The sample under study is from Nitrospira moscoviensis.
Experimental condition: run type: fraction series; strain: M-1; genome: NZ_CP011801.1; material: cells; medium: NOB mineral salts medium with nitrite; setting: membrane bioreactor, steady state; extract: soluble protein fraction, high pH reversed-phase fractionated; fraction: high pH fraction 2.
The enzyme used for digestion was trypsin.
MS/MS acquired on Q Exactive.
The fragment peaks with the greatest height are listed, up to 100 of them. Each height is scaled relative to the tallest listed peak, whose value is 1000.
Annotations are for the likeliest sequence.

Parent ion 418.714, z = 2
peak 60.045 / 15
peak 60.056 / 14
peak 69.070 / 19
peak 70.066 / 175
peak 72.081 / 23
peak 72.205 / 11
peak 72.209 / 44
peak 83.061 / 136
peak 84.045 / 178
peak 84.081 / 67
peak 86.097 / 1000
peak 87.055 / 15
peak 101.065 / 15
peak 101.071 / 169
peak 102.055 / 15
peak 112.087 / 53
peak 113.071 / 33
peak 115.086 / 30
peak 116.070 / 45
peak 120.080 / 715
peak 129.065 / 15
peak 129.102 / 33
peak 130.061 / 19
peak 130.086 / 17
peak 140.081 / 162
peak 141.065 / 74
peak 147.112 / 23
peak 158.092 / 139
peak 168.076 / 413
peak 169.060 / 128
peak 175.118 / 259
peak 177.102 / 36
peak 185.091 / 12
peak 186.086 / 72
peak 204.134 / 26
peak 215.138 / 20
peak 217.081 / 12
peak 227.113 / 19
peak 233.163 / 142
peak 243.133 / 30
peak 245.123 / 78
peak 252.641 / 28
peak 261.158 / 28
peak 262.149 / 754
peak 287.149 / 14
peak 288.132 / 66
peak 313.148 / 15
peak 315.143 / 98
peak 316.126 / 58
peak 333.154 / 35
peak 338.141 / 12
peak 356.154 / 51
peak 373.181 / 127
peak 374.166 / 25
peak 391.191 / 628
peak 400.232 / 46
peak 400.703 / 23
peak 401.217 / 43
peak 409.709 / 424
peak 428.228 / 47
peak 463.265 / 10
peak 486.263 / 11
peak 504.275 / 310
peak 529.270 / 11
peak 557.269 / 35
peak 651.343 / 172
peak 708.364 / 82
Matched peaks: 60.045 imm S, 84.045 imm E-H2O, 86.097 imm L/I, 101.071 a1, 102.055 imm E, 112.087 imm R-NH3, 120.080 imm F, 158.092 a2, 168.076 b2-H2O, 169.060 b2-NH3, 175.118 y1, 186.086 b2, 215.138 internal IE-CO, 217.081 internal ES, 233.163 internal FI-CO, 243.133 internal IE, 245.123 y2-NH3, 252.641 y4²⁺, 261.158 internal FI, 262.149 y2, 315.143 b3-H2O, 316.126 b3-NH3, 333.154 b3, 373.181 y3-H2O, 374.166 y3-NH3, 391.191 y3, 409.709 precursor-H2O²⁺, 428.228 b4-H2O, 486.263 y4-H2O, 504.275 y4, 557.269 b5-H2O, 651.343 y5, 708.364 y6
Matches: {"QGFIESR": 0.99}
PTMs: none
Elemental formula: C36H57N11O12
Calculated monoisotopic mass: 835.4188 Da
Backbone bonds with an ion: 6 of 6
From protein: Transcription elongation factor GreA (greA, A0A0K2GFI0)
Residues whose order the peaks leave open: none